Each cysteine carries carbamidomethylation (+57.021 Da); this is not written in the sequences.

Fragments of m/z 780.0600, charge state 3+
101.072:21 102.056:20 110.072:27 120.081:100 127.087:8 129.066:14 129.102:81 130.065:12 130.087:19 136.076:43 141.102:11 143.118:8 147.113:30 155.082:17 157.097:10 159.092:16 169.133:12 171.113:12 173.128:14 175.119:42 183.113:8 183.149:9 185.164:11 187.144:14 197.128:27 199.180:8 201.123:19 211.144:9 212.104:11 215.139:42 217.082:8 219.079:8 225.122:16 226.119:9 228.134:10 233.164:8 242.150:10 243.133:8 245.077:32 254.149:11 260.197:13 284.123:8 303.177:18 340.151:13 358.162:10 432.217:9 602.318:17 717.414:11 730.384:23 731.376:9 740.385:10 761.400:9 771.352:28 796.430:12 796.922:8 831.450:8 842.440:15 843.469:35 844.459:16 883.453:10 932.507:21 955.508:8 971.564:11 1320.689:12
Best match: ELDELM[Oxidation]ASLSDFKIQGLEQR (confidence 99%)
Chemical formula: C100H164N26O36S; Calculated mass: 2337.1522 Da; Precursor mass error: +2.5 ppm; Matched intensity: 36%; Species: Homo sapiens; Order not shown by the fragments: E1-L2, E4-M6, A7-L9, S10-F12, G16-L17
Assigned peaks:
mz,ion
101.072,imm. Q
102.056,a1
120.081,imm. F
175.119,y1
215.139,a2
225.122,b2-H2O
243.133,b2
303.177,y2
340.151,b3-H2O
358.162,b3
432.217,y3
602.318,y5
730.384,y6
796.430,y14^2
843.469,y7
971.564,y8
1320.689,y11

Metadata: In terms of species, the sample is from Homo sapiens. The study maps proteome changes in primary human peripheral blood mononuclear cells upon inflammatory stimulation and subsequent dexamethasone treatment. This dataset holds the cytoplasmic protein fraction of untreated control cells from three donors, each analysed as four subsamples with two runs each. Sample details: material: peripheral blood mononuclear cells; treatment: untreated control; extract: cytoplasmic proteins; method: LC-MS/MS, Q Exactive. Proteolytic enzyme: trypsin. MS2 fragmentation method: HCD.